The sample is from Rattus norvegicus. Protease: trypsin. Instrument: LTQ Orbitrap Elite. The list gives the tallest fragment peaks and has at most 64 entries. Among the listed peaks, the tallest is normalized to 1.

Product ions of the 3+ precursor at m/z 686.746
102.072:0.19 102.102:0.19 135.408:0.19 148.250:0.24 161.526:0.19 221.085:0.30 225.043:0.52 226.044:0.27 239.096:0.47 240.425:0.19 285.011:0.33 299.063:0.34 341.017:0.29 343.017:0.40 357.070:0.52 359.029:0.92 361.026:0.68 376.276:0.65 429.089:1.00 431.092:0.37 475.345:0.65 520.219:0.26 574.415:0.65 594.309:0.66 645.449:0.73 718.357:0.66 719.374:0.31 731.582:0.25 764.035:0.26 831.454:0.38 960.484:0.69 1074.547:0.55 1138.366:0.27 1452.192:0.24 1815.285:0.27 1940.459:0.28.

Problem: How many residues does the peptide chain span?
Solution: Length: 15 residues.

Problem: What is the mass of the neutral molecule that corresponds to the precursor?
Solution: (m/z − 1.00728) × 3 = 2057.216 Da.

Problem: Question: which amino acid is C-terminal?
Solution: Lysine (K).

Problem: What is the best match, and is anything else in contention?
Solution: (tmt)-ETSGNLENLLLAVVK(tmt)
Est. probability: 99%

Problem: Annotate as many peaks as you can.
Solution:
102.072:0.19[none] 102.102:0.19[none] 135.408:0.19[none] 148.250:0.24[none] 161.526:0.19[none] 221.085:0.30[none] 225.043:0.52[none] 226.044:0.27[none] 239.096:0.47[none] 240.425:0.19[none] 285.011:0.33[none] 299.063:0.34[none] 341.017:0.29[none] 343.017:0.40[none] 357.070:0.52[none] 359.029:0.92[none] 361.026:0.68[none] 376.276:0.65[y1] 429.089:1.00[none] 431.092:0.37[none] 475.345:0.65[y2] 520.219:0.26[none] 574.415:0.65[y3] 594.309:0.66[none] 645.449:0.73[y4] 718.357:0.66[b5] 719.374:0.31[none] 731.582:0.25[none] 764.035:0.26[none] 831.454:0.38[none] 960.484:0.69[b7] 1074.547:0.55[none] 1138.366:0.27[none] 1452.192:0.24[none] 1815.285:0.27[none] 1940.459:0.28[none].

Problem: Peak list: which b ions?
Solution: b5 and b7.

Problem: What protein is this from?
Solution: Annexin A5 (Anxa5, P14668), residues 226 to 240.

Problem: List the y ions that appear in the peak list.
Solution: y1, y2, y3 and y4.

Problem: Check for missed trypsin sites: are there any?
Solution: No, none.